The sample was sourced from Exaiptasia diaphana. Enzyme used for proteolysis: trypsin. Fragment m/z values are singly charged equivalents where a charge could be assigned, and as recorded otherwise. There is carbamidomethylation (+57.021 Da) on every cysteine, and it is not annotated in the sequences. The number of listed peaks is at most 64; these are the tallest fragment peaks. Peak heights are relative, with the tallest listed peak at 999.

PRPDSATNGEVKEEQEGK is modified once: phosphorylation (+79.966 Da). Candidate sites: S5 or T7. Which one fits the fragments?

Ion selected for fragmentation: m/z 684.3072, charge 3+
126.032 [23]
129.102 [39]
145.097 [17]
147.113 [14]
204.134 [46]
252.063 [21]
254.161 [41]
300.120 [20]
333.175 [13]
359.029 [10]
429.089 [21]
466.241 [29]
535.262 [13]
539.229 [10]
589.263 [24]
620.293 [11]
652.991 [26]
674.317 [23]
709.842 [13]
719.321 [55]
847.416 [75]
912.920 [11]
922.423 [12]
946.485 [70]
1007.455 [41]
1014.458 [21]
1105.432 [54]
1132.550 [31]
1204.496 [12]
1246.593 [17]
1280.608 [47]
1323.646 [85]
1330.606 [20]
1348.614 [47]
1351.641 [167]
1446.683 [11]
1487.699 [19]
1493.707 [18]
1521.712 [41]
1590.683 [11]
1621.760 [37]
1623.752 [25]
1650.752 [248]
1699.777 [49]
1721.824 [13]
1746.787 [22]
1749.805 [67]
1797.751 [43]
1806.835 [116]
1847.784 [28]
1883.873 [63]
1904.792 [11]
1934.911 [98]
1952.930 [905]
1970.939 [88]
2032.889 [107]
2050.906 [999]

The modification is located at S5, i.e. PRPDS(ph)ATNGEVKEEQEGK. Looking at y12++ at 674.317 and y13++ at 709.842, the match is with S5, not with T7.

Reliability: 0.98
Interpreted peaks: 129.102 = y1-H2O+, 147.113 = y1+, 204.134 = y2+, 254.161 = b2+, 333.175 = y3+, 466.241 = b4+, 535.262 = b5-H3PO4+, 674.317 = y12++, 709.842 = y13++, 719.321 = y6+, 847.416 = y7+, 946.485 = y8+, 1007.455 = b10-H3PO4+, 1105.432 = b10+, 1132.550 = y10+, 1204.496 = b11+, 1246.593 = y11+, 1330.606 = y12-NH3+, 1487.699 = y14-H3PO4+, 1590.683 = b14+, 1699.777 = y16-H3PO4+, 1749.805 = b16-H3PO4+, 1797.751 = y16+, 1806.835 = b17-H3PO4+, 1847.784 = b16+, 1904.792 = b17+, 2050.906 = p+